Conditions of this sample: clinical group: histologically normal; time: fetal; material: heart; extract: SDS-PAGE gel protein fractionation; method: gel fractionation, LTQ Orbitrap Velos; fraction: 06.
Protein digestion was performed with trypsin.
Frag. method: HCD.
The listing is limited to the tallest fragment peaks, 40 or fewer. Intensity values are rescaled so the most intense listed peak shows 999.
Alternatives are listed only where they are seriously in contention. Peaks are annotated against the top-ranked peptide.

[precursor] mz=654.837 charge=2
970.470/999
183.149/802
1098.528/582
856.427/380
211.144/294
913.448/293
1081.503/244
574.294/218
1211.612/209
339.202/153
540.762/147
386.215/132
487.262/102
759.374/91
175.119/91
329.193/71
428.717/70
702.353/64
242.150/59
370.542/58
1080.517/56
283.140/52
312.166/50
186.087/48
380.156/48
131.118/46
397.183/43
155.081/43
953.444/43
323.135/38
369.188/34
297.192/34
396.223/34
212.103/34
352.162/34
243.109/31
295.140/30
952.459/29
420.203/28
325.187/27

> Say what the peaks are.
- int. GP, 155.081
- y1+, 175.119
- a2+, 183.149
- int. QG, 186.087
- b2+, 211.144
- int. GGP, 212.103
- int. LQ, 242.150
- int. QGG, 243.109
- int. PGQ, 283.140
- y3-NH3+, 312.166
- y3+, 329.193
- b3+, 339.202
- y4-NH3+, 369.188
- y4+, 386.215
- b4+, 396.223
- y9-NH3++, 420.203
- y9++, 428.717
- y5+, 487.262
- y12-H2O++, 540.762
- y6+, 574.294
- y7+, 702.353
- y8+, 759.374
- y9+, 856.427
- y10+, 913.448
- y11-H2O+, 952.459
- y11-NH3+, 953.444
- y11+, 970.470
- y12-H2O+, 1080.517
- y12-NH3+, 1081.503
- y12+, 1098.528
- y13+, 1211.612

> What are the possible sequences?
PLQGGPGQSTGPGR [confident]